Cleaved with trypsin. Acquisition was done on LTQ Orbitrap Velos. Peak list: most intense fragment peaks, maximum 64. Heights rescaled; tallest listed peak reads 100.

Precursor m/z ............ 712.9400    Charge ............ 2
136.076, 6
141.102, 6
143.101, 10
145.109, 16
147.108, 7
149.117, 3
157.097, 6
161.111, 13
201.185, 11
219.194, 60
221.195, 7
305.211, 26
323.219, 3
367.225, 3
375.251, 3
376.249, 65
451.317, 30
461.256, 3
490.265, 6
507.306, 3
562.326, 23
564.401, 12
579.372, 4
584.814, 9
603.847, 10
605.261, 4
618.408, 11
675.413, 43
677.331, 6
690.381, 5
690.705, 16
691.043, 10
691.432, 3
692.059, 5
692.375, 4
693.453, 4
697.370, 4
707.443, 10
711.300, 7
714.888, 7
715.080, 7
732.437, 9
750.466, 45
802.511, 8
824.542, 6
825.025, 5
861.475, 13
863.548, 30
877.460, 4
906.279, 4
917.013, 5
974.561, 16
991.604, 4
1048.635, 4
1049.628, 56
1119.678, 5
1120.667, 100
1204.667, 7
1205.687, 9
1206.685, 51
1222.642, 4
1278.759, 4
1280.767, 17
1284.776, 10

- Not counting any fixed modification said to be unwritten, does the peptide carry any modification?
  Yes, this peptide carries an iTRAQ 8-plex tag on the N-terminus, deamidation on Q5 and an iTRAQ 8-plex tag on K7.

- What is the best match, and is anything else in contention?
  {"(itraq8)-AWIGQ(deam)LK(itraq8)": "99%"}

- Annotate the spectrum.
  305.21 (intact tag), 367.23 (y4-NH3(2+)), 376.25 (b1), 451.32 (y1), 562.33 (b2), 564.40 (y2), 675.41 (b3), 732.44 (b4), 750.47 (y4), 861.48 (b5), 863.55 (y5), 974.56 (b6), 1049.63 (y6)

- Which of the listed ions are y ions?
  y1, y2, y4, y5 and y6.

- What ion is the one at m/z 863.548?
  Ion: y5. m/z: 863.548. Corresponds to the last 5 residues (IGQLK), charge 1+.

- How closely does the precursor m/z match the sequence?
  Computed m/z 712.9397, giving +0.4 ppm error.